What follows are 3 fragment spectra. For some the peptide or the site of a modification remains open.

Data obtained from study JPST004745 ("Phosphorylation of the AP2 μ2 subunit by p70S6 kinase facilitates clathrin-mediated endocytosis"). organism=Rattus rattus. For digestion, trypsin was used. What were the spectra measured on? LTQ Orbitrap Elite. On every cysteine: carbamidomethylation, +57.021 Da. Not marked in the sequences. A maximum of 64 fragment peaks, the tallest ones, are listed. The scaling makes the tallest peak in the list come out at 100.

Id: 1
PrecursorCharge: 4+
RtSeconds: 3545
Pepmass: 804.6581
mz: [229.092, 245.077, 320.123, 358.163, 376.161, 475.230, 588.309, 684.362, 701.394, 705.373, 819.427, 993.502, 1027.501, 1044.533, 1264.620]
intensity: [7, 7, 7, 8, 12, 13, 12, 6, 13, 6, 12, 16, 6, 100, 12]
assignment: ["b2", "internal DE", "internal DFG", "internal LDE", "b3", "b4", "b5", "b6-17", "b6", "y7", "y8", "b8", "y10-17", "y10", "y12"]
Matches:
1) NNFVLIYELLDEILDFGYPQNSETGALK, probability 90%
PTMs: none
Theoretical neutral mass: 3214.6074 Da
Error: -1.3 ppm
Order not fixed by the main ion series: Y7-E8, L9-F16, G17-Y18, P19-Q20, S22-K28

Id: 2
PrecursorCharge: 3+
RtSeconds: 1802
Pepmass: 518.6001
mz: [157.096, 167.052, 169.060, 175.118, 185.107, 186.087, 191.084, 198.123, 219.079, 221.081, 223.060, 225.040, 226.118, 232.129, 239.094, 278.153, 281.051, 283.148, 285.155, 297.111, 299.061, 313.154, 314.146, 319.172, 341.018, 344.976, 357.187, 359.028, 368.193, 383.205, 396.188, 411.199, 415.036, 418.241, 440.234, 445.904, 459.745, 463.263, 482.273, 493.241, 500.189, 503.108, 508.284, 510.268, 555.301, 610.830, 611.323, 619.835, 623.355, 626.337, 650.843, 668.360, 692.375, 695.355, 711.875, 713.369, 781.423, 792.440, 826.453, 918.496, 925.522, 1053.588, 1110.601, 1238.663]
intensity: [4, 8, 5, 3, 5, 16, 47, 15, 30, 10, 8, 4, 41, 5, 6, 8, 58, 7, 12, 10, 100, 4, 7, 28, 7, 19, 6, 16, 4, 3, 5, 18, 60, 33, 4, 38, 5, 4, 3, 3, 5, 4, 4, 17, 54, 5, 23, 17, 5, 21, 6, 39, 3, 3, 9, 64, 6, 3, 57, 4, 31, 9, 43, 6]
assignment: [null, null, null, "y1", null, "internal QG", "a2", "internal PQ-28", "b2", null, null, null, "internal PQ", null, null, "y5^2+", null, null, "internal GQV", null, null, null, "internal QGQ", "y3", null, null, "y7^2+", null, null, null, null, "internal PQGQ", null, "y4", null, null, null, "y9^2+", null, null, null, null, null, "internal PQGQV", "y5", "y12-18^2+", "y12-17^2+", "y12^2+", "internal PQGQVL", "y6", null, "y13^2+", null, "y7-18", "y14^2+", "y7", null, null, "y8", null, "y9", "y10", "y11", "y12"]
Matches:
1) MSPQGQVLSAHVSGR, probability 99%
PTMs: none
Theoretical neutral mass: 1552.7780 Da
Error: +0.3 ppm
Order not fixed by the main ion series: S13-G14

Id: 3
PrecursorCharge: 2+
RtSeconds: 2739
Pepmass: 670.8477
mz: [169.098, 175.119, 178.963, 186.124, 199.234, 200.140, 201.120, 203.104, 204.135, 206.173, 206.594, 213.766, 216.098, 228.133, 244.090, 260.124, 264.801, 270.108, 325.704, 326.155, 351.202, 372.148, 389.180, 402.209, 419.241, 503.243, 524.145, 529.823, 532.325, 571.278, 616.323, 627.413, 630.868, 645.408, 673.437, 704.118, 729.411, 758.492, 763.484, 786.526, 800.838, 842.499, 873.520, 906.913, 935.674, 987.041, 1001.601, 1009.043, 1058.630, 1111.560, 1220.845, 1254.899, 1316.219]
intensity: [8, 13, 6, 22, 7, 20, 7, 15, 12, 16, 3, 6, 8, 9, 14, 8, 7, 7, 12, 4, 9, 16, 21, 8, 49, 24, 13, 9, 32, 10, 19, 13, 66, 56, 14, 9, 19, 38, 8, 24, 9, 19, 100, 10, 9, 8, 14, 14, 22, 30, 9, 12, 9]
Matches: unidentified